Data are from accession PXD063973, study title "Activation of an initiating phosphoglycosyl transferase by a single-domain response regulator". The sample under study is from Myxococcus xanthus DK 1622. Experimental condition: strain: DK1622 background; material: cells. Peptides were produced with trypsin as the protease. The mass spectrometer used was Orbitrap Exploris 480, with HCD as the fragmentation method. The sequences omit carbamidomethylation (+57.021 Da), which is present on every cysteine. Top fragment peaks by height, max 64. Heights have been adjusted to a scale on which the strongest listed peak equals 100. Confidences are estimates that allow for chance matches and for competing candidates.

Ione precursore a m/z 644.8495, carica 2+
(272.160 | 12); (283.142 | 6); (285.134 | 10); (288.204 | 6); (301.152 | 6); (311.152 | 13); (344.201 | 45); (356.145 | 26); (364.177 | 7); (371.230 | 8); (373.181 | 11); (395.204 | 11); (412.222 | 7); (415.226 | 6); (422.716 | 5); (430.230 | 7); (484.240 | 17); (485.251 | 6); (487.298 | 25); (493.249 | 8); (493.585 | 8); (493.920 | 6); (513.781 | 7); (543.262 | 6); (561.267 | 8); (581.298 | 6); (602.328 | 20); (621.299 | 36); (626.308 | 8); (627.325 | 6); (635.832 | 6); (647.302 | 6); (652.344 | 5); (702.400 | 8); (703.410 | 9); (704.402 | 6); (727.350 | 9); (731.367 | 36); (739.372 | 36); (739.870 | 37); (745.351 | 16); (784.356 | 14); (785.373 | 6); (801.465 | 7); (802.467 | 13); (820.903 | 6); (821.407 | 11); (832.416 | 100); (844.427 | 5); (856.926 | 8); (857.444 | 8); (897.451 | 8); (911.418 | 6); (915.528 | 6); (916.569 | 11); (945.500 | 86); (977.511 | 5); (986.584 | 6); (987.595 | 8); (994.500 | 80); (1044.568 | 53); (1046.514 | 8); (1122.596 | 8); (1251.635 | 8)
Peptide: MLVLTEDGAALR
Confidence in the match: very strong, 99%
Also possible: none in contention
Modified residues: none
Molecular formula: C55H97N15O18S
Theoretical neutral mass: 1287.6857 Da
Mass error: -1.0 ppm
Explained intensity: 38%
Cleavages seen: 7 of 11
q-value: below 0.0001
Source protein: Transcriptional regulator, MarR family (MXAN_6486, Q1CYB5)
Position in protein: 116-127
Taxon: Myxococcus xanthus
Precursor neutral mass: 1287.684 Da
Fragment annotation:
y2+ 288.204
b3+ 344.201
y5+ 487.298
y10-H2O++ 513.781
y6+ 602.328
y7+ 731.367
y8+ 832.416
y9+ 945.500
y10+ 1044.568
Probably mixed in: TGASLMTTVAYPEEKPIYPEGYR (4+, m/z 644.07): y3+ 395.204, b5+ 430.230, b6+ 561.267, y5+ 621.299, y7+ 897.451, y8+ 994.500, y9+ 1122.596, y10+ 1251.635